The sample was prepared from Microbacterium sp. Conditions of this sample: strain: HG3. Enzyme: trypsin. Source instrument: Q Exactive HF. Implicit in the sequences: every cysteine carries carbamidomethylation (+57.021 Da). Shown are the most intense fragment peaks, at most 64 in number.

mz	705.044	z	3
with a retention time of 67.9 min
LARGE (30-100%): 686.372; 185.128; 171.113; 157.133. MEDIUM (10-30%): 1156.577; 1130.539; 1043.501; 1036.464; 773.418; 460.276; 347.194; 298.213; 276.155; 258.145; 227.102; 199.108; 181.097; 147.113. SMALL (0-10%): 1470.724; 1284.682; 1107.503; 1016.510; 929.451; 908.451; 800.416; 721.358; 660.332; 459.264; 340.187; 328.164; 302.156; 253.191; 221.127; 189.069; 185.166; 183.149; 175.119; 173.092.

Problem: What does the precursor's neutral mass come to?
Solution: Subtract 1.00728 from the m/z and multiply the result by 3: 2112.110 Da.

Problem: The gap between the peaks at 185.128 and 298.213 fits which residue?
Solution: Gap of 113.085 observed, consistent with residue mass 113.084 for leucine or isoleucine (L/I).

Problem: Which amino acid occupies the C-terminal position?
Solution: Lysine, i.e. K.

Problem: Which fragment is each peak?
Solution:
y1	147.113
a2	157.133
PT-CO internal	171.113
PT-H2O internal	181.097
b2	185.128
PT internal	199.108
PE internal	227.102
y2-H2O	258.145
y2	276.155
b3	298.213
PEL internal	340.187
y3	347.194
y4	460.276
PTFGEK internal	660.332
y6	686.372
y7	800.416
y16++	908.451
y8	929.451
y9	1043.501
y10	1156.577
y11	1284.682

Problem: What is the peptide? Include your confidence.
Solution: ALIPTFGEKLNENPELAEK
Est. probability: 0.99
Probable second peptide in the scan: GMLAEDAFDAAAAR/2 at m/z 704.83, with y1 175.119, b2 189.069, b3 302.156, y5 459.264, y7 721.358, y10 1036.464, y11 1107.503